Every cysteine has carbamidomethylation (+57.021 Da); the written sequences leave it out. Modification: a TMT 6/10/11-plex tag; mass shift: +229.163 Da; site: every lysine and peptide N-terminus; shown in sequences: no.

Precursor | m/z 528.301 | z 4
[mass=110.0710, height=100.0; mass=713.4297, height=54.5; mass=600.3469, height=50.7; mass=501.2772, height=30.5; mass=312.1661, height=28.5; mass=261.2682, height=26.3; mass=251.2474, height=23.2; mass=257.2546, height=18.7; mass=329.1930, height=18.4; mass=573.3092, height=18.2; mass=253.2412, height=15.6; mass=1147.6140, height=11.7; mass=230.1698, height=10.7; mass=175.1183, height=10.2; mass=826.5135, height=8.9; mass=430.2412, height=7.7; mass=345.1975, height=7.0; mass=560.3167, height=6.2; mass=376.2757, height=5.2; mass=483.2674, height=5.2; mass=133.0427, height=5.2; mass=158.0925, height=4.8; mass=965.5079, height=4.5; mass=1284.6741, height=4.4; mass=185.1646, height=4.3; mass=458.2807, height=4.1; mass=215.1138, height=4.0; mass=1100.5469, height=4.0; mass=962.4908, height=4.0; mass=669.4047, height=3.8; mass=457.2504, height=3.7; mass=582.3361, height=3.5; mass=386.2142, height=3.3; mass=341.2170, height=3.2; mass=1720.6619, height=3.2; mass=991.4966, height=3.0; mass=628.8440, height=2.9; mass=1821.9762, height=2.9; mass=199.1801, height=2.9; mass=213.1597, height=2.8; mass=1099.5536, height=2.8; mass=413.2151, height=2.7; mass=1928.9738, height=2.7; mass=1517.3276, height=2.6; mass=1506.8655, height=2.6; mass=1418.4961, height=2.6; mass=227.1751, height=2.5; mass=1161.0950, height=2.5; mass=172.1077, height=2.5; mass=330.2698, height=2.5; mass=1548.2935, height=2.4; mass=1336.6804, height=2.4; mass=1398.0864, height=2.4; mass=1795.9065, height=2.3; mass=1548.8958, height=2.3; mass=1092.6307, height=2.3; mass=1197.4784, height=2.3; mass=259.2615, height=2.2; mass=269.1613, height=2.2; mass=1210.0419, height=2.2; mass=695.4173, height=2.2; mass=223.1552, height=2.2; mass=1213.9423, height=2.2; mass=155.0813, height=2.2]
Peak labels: 175.1183 (y1 +R), 329.1930 (y3 +PG), 430.2412 (y4 +T), 501.2772 (y5 +A), 600.3469 (y6 +V), 713.4297 (y7 +L), 826.5135 (y8 +L), 345.1975 (b1 +D), 458.2807 (b2 +L), 573.3092 (b3 +D), 1147.6140 (b6 +KGC), 1284.6741 (b7 +H), 158.0925 (y1-NH3), 215.1138 (y2-NH3), 312.1661 (y3-NH3), 413.2151 (y4-NH3), 483.2674 (y5-H2O), 582.3361 (y6-H2O), 695.4173 (y7-H2O), 155.0813 (internal-PG), 185.1646 (internal-LV-CO), 199.1801 (internal-LL-CO), 213.1597 (internal-LV), 227.1751 (internal-LL), 110.0710 (immonium H), 133.0427 (immonium C(cam)), 230.1698 (whole tag)
Call: DLDKGCHLLVATPGR (confidence 99%)
Modified residues: only the fixed ones; Chemical formula: C86[13C]8H158N24[15N]2O26S; Backbone bonds with an ion: 11 of 14; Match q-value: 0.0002; Protein: RNA helicase (MGAL_10B055358, A0A8B6C6W9); Location: 478-492; Order not fixed by the main ion series: K4-C6, P13-G14

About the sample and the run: The biological material was derived from Mytilus galloprovincialis. Experimental condition: run type: fraction series; material: gills; mixed conditions: control, solvent control (acetone) and TDCPP 10 µg/L at 7 and 28 days; extract: high pH reversed-phase peptide fraction; fraction: fraction 6. Cleaved with trypsin. Measured on LTQ Orbitrap Elite.